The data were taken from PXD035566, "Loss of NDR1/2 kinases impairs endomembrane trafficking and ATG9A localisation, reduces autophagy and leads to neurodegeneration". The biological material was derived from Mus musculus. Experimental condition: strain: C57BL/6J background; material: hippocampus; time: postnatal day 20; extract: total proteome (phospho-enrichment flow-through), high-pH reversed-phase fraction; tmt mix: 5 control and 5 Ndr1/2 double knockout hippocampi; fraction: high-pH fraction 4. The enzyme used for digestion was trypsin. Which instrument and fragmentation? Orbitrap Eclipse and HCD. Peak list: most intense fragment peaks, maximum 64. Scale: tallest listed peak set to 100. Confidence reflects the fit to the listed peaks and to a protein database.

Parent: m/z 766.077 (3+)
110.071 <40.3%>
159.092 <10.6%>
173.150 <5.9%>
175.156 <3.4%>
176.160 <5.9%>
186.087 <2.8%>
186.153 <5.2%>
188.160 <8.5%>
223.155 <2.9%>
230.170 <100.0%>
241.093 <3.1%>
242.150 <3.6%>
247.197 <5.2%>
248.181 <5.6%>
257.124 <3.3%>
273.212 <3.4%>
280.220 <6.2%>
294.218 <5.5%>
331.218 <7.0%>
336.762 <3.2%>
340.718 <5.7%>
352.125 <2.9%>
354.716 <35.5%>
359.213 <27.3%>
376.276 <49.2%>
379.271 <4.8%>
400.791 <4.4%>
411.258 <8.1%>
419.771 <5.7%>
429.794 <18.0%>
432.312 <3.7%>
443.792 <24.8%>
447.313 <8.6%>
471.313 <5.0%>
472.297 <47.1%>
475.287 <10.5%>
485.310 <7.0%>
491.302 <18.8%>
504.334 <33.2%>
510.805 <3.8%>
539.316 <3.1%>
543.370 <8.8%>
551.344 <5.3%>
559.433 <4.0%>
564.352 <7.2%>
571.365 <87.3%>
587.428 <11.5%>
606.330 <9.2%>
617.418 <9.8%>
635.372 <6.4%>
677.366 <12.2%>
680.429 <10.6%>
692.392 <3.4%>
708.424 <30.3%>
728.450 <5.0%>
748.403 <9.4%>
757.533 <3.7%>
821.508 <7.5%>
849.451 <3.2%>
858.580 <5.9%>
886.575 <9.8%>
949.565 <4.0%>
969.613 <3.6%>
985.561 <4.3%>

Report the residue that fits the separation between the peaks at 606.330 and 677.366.
Gap 71.036: alanine (A), residue mass 71.037.

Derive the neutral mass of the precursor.
It is 2295.209 Da, since (m/z − 1.00728) × 3 gives that value.

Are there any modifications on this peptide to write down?
Yes. To report: a TMT 6/10/11-plex tag on the N-terminus, a TMT 6/10/11-plex tag on K1, oxidation on M5 and a TMT 6/10/11-plex tag on K14.

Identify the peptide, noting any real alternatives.
(tmt)-K(tmt)LGEM(ox)WNNTAADDK(tmt)
Assignment confidence: very high, 99%
Competing matches: n/a

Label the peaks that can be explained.
230.170 = tag ion, 376.276 = y1, 443.792 = b4(2+), 491.302 = y2, 677.366 = y4, 587.428 = b1, 159.092 = immonium W, 886.575 = b4, 748.403 = y5, 606.330 = y3, 858.580 = a4, 294.218 = b1(2+), 379.271 = b3(2+), 559.433 = a1, 757.533 = b3, 969.613 = b5-CH4SO, 849.451 = y6

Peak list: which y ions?
y1, y2, y3, y4, y5 and y6.

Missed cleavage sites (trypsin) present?
Cleavage was missed after K1, for a total of 1.

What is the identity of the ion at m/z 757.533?
At m/z 757.533 the ion is b3, which denotes the first 3 residues (KLG), charge 1+.

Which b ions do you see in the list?
b1, b3 and b4.